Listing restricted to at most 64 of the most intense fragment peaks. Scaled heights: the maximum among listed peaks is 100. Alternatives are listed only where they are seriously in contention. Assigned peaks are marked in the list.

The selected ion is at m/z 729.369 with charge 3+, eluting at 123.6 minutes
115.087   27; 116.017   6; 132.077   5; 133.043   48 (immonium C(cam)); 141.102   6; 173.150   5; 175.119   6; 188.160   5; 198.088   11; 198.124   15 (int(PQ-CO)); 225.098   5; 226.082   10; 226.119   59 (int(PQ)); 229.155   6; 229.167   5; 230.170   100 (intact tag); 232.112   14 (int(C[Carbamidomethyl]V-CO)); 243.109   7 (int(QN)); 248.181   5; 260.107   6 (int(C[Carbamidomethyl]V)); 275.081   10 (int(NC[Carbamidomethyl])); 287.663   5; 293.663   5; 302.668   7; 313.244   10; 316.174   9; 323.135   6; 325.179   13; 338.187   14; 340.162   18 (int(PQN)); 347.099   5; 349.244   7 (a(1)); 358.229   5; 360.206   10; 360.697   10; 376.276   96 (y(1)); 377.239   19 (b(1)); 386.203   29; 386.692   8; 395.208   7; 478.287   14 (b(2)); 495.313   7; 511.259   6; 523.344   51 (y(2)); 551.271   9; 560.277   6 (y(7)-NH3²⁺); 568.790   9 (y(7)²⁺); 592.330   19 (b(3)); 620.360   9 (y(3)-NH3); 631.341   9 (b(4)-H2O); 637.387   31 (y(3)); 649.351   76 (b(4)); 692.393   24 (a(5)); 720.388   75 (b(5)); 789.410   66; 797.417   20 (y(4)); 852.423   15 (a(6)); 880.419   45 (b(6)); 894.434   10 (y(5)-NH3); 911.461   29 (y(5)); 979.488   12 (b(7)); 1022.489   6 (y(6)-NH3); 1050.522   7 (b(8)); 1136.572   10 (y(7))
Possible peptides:
#1 [TMT6plex]-FTNGAC[Carbamidomethyl]VAPQNC[Carbamidomethyl]NFK[TMT6plex], probability 99%
Formula: C89[13C]8H150N24[15N]2O27S2; Calculated mass: 2185.0814 Da; Matched intensity: 72%; Bonds covered: 13 of 14; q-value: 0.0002; Observed mass: 2185.085 Da

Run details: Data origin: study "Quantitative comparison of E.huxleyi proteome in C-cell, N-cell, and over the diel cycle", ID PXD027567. The sample analysed here came from Emiliania huxleyi. Cleavage enzyme: trypsin. The peptide ions were fragmented by HCD; the mass spectrometer was Q Exactive HF.